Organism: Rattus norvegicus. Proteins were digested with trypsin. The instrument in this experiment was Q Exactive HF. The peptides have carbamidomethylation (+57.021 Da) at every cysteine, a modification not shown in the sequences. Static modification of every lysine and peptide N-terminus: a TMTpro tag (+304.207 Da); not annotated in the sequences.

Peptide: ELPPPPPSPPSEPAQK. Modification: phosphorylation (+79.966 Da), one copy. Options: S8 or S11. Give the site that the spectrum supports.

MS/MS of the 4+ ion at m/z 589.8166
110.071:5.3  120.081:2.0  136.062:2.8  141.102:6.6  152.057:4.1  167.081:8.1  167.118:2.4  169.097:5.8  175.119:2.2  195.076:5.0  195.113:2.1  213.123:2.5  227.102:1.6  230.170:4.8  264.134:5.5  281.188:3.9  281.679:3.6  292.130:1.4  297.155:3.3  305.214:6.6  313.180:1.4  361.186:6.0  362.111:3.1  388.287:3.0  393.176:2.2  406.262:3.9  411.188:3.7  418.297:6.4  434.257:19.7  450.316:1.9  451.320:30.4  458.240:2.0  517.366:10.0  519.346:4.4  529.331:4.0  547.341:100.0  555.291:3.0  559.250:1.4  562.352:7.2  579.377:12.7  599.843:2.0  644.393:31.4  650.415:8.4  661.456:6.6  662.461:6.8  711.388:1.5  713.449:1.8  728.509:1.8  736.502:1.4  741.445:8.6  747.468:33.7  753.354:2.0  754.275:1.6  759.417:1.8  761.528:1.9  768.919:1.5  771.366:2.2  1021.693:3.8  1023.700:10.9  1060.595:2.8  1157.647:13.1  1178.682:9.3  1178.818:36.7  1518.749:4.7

The site is S8, and the peptide is written ELPPPPPS[+79.9663]PPSEPAQK. A fit to y7 at 1060.595 and y8 at 1157.647 is obtained with S8 and not with S11.

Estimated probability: 0.99
Annotation: 451.320: y1 | 579.377: y2 | 650.415: y3 | 747.468: y4 | 1060.595: y7 | 1157.647: y8 | 1518.749: y11 | 434.257: b1 | 547.341: b2 | 644.393: b3 | 741.445: b4 | 562.352: y2-NH3 | 281.679: y2-NH3 2+ | 759.417: y12-H3PO4 2+ | 529.331: b2-H2O | 406.262: a1 | 519.346: a2 | 713.449: a4 | 141.102: PA-CO internal | 167.118: PP-CO internal | 169.097: PA internal | 195.113: PP internal | 227.102: EP internal | 297.155: PAQ internal | 362.111: PPS[+79.9663] internal | 411.188: PPSE internal | 305.214: whole tag